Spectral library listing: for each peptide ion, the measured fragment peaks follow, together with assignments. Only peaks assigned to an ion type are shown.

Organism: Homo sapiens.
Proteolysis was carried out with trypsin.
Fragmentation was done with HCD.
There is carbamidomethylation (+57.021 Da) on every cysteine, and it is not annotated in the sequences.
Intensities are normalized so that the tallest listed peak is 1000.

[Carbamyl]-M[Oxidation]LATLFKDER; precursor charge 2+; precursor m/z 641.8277
102.06 ... 30 = imm(E)
120.08 ... 43 = imm(F)
163.05 ... 52 = a1
173.09 ... 38 = int AT
175.12 ... 311 = y1
191.05 ... 787 = b1
240.13 ... 104 = b2-CH4SO
268.16 ... 54 = int LAT-H2O
276.17 ... 39 = int FK
286.17 ... 31 = int LAT
304.13 ... 316 = b2
304.16 ... 1000 = y2
375.17 ... 25 = b3
419.19 ... 123 = y3
454.74 ... 37 = y7(2+)
490.26 ... 52 = y8(2+)
546.80 ... 42 = y9(2+)
547.28 ... 140 = y4
694.35 ... 325 = y5
807.43 ... 241 = y6
890.46 ... 49 = y7-H2O
891.46 ... 53 = y7-NH3
908.48 ... 428 = y7
979.51 ... 270 = y8
1092.59 ... 107 = y9
Confidence: near certain